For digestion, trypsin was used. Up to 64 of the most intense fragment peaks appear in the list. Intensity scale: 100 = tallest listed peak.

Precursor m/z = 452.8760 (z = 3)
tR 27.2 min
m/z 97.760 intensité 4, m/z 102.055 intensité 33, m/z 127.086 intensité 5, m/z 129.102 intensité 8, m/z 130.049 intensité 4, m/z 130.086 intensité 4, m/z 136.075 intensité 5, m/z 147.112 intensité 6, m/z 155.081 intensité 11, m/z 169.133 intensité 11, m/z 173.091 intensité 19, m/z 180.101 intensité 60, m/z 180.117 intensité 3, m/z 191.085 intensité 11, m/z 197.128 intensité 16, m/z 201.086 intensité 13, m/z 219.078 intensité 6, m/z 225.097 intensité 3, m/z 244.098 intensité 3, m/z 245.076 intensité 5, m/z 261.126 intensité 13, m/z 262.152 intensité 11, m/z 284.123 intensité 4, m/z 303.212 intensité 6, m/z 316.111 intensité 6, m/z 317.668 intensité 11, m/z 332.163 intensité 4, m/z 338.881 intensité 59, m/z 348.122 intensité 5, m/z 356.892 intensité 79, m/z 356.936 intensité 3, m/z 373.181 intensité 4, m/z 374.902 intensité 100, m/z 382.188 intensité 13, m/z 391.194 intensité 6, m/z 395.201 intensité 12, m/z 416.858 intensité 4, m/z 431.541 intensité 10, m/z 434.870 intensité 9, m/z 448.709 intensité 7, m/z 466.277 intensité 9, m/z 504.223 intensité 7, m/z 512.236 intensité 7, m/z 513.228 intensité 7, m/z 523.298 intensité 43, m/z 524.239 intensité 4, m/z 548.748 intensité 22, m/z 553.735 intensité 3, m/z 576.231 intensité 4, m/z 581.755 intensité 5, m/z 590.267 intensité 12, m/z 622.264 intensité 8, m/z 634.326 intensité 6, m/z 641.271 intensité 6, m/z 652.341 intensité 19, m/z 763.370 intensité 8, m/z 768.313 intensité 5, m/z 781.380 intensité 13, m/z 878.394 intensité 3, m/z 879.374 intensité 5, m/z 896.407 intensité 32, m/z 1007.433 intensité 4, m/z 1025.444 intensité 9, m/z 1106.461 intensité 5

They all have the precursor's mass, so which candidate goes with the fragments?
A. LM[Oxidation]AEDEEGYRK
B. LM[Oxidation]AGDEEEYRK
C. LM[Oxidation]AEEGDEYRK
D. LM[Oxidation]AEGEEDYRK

Candidate A. Compare the matched b and y ions: 17 for A, 9 for B, 11 for C and 11 for D.

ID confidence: 99%
Marked peaks: 102.055 -> immonium E, 129.102 -> y1-H2O, 130.086 -> y1-NH3, 136.075 -> immonium Y, 147.112 -> y1, 197.128 -> b2-CH4SO, 261.126 -> b2, 262.152 -> y4^2, 303.212 -> y2, 316.111 -> AED internal, 317.668 -> y5-H2O^2, 332.163 -> b3, 348.122 -> M[Oxidation]AE internal, 382.188 -> y6-H2O^2, 391.194 -> y6^2, 431.541 -> p-CH4SO^3, 448.709 -> y7^2, 466.277 -> y3, 504.223 -> y8-H2O^2, 512.236 -> b5-CH4SO, 513.228 -> y8^2, 523.298 -> y4, 548.748 -> y9^2, 576.231 -> b5, 590.267 -> y10-CH4SO^2, 622.264 -> y10^2, 634.326 -> y5-H2O, 641.271 -> b6-CH4SO, 652.341 -> y5, 763.370 -> y6-H2O, 781.380 -> y6, 878.394 -> y7-H2O, 879.374 -> y7-NH3, 896.407 -> y7, 1007.433 -> y8-H2O, 1025.444 -> y8